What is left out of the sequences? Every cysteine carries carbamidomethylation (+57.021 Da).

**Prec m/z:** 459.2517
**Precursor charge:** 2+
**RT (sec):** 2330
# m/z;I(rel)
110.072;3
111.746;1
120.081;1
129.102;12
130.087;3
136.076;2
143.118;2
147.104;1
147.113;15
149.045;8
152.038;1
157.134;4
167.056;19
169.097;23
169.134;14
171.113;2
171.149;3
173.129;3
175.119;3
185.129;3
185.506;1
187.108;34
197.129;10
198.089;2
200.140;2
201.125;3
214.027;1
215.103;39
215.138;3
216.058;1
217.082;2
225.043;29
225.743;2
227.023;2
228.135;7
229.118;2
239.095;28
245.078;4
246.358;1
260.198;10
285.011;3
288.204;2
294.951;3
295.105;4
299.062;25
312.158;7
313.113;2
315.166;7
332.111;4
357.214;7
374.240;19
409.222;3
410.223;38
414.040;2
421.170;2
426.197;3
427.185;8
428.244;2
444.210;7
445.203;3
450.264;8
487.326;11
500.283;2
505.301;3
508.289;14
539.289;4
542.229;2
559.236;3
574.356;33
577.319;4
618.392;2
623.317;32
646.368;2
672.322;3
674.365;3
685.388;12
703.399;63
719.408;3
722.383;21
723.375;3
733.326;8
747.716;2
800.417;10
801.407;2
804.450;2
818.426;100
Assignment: VDESLNIK
Chance of being right: 99%
PTMs: none
Mass error: +2.5 ppm
Cleavages seen: 7 of 7
Protein's organism: Homo sapiens
Precursor neutral mass: 916.489 Da
Stretches of unproven order: none
Peak annotations:
* 147.113 = y1 +K
* 260.198 = y2 +I
* 374.240 = y3 +N
* 487.326 = y4 +L
* 574.356 = y5 +S
* 703.399 = y6 +E
* 818.426 = y7 +D
* 215.103 = b2 +VD
* 129.102 = y1-18
* 130.087 = y1-17
* 357.214 = y3-17
* 685.388 = y6-18
* 800.417 = y7-18
* 801.407 = y7-17
* 187.108 = a2
* 173.129 = int. SL-28
* 200.140 = int. LN-28
* 201.125 = int. SL
* 217.082 = int. ES
* 228.135 = int. LN
* 245.078 = int. DE
* 315.166 = int. SLN
* 332.111 = int. DES
* 444.210 = int. ESLN

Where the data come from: The origin of the sample is Homo sapiens. The protease here was trypsin. How were the ions fragmented? By HCD.